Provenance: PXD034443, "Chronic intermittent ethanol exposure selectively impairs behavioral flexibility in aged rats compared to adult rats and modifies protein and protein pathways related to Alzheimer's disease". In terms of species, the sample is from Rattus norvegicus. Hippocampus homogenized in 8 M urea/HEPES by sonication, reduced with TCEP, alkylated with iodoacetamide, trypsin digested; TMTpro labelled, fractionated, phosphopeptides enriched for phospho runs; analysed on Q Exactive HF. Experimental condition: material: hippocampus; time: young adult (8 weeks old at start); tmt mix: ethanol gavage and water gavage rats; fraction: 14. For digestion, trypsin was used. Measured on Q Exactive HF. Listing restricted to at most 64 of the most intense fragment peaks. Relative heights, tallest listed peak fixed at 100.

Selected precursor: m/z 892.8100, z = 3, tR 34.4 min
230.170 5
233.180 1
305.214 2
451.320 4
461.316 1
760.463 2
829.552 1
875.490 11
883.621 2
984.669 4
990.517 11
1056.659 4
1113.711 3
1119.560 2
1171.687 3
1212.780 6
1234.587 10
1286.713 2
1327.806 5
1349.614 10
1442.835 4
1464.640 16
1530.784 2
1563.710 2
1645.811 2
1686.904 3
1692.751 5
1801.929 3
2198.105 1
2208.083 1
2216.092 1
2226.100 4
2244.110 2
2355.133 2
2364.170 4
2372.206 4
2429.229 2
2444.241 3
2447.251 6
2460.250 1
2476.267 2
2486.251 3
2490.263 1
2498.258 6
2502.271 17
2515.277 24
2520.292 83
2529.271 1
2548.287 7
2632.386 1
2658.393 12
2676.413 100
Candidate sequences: {"(+304.21)-RVAEDDEDDDVETK(+304.21)K(+304.21)": 0.99}
Modified residues: a TMTpro tag on the N-terminus, a TMTpro tag on K14 and a TMTpro tag on K15
Share of listed intensity explained: 52%
Backbone bonds with an ion: 12 of 14
Order not shown by the fragments: V2-E4
Fragment matches: [(305.214, "intact tag"), (451.320, "y1"), (461.316, "b1"), (760.463, "b4"), (875.490, "b5"), (883.621, "y2"), (984.669, "y3"), (990.517, "b6"), (1113.711, "y4"), (1119.560, "b7"), (1212.780, "y5"), (1234.587, "b8"), (1327.806, "y6"), (1349.614, "b9"), (1442.835, "y7"), (1464.640, "b10"), (1563.710, "b11"), (1686.904, "y9"), (1692.751, "b12"), (1801.929, "y10"), (2198.105, "y14-H2O"), (2208.083, "b14-H2O"), (2216.092, "y14"), (2226.100, "b14"), (2676.413, "prec")]